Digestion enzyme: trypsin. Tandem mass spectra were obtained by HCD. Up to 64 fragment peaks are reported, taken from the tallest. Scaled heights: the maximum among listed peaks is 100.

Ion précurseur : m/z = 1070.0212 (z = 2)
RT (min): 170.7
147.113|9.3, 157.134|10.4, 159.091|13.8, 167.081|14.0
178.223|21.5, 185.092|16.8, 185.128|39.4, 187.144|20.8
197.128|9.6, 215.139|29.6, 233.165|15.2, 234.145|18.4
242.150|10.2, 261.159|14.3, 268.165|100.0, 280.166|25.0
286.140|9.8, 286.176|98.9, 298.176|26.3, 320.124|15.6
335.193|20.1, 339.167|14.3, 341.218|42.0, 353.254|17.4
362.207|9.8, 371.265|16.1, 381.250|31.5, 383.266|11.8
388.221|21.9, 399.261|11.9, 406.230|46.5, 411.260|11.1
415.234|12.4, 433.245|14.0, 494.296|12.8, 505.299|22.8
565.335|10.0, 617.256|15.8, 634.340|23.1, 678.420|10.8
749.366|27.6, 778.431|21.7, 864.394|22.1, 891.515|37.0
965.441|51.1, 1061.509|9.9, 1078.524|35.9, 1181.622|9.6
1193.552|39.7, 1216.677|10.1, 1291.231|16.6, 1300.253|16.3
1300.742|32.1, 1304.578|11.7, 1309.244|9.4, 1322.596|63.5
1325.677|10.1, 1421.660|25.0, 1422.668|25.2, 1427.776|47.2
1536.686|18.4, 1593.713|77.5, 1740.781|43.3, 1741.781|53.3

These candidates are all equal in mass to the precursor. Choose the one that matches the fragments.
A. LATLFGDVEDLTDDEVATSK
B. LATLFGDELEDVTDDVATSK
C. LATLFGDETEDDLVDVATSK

A, sequence LATLFGDVEDLTDDEVATSK. Count of matched b and y ions: 20 for A, 12 for B and 12 for C.

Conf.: secure
Assignments: 147.113 [y1], 157.134 [a2], 185.128 [b2], 187.144 [TL-28 internal], 197.128 [TL-18 internal], 215.139 [TL internal], 233.165 [LF-28 internal], 234.145 [y2], 261.159 [LF internal], 268.165 [b3-18], 286.176 [b3], 320.124 [FGD internal], 335.193 [y3], 362.207 [TLF internal], 371.265 [a4], 381.250 [b4-18], 388.221 [y4-18], 399.261 [b4], 406.230 [y4], 433.245 [ATLF internal], 505.299 [y5], 634.340 [y6], 749.366 [y7], 864.394 [y8], 965.441 [y9], 1061.509 [b10], 1078.524 [y10], 1193.552 [y11], 1304.578 [y12-18], 1322.596 [y12], 1421.660 [y13], 1422.668 [y13 M+1], 1536.686 [y14], 1593.713 [y15], 1740.781 [y16], 1741.781 [y16 M+1]